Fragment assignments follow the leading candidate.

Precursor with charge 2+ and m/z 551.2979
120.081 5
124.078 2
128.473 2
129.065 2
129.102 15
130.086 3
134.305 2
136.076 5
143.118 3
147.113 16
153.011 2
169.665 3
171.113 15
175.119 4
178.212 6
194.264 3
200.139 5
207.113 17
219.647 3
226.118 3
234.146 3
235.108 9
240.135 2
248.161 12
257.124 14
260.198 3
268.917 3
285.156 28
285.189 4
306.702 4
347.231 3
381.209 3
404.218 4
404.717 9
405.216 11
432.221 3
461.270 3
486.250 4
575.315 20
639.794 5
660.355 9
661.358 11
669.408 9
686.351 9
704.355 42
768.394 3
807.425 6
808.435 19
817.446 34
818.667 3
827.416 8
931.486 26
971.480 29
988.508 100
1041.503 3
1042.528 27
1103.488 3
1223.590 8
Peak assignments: 147.113: y1 +K; 248.161: y2 +T; 347.231: y3 +V; 461.270: y4 +N; 575.315: y5 +N; 704.355: y6 +E; 817.446: y7 +L; 931.486: y8 +N; 988.508: y9 +G; 171.113: b2 +IG; 285.156: b3 +N; 129.102: y1-H2O; 130.086: y1-NH3; 686.351: y6-H2O; 971.480: y9-NH3; 143.118: a2
Top candidate: IGNLENNVTK (secure, 99%)
Modified residues: none
Chemical formula: C46H80N14O17
Calculated mass: 1100.5826 Da
Precursor mass error: -1.2 ppm
Explained intensity: 59%
Cleavages seen: 9 of 9
Protein's organism: Trichoplusia ni
Residues whose order the peaks leave open: none

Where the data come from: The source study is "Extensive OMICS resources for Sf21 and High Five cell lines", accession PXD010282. Species listed for the study: Spodoptera frugiperda and Trichoplusia ni. Conditions of this sample: strain: High Five; material: cells; extract: tryptic peptides, high pH reversed-phase prefractionated; method: MaxQuant Andromeda peak list, HCD FTMS. Protease: trypsin. The peak lists were processed by MaxQuant, which moves fragments of known charge to their 1+ m/z.